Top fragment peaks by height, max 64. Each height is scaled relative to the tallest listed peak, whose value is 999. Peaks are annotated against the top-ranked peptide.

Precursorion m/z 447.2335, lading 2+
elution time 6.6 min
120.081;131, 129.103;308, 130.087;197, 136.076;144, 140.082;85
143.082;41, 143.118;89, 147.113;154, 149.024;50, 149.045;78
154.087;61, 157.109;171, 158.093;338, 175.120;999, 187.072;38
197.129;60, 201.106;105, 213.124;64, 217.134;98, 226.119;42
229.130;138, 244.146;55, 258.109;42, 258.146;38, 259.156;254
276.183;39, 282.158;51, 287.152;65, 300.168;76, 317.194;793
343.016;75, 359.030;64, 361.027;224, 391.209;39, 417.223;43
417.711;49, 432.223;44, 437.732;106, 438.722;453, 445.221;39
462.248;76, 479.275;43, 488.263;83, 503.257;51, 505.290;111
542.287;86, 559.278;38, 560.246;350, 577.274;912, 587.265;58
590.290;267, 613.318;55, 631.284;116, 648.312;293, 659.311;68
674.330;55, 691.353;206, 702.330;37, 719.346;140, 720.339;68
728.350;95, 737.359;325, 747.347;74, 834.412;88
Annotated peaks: 175.120 (y1) | 577.274 (b5) | 317.194 (y3) | 438.722 (precursor-NH3 2+) | 560.246 (b5-NH3) | 158.093 (y1-NH3) | 737.359 (y7) | 648.312 (b6) | 590.290 (y6) | 691.353 (a7) | 157.109 (y1-H2O) | 719.346 (b7) | 229.130 (y2-NH3) | 120.081 (imm(F)) | 631.284 (b6-NH3) | 300.168 (y3-NH3) | 462.248 (b4) | 720.339 (y7-NH3) | 287.152 (b2-NH3) | 503.257 (y5) | 432.223 (y4) | 258.109 (int(ADA)) | 143.082 (int(AA)) | 445.221 (b4-NH3) | 391.209 (b3) | 276.183 (a2) | 187.072 (int(AD))
Interpretation: RFSADAAR (high)
Mods: none
Molecular formula: C37H60N14O12
Theoretical neutral mass: 892.4515 Da
Precursor error: +1.0 ppm
Precursor neutral mass: 892.452 Da
Order not fixed by the main ion series: none

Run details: This one is from Homo sapiens. Recorded for this sample: strain: HEK293T; material: cells; genotype: Flag-YAP with HA-TAK1 overexpression; extract: anti-Flag immunoprecipitate (YAP). Proteins were cut into peptides with trypsin. Spectra were acquired by HCD fragmentation; the instrument was LTQ Orbitrap Elite.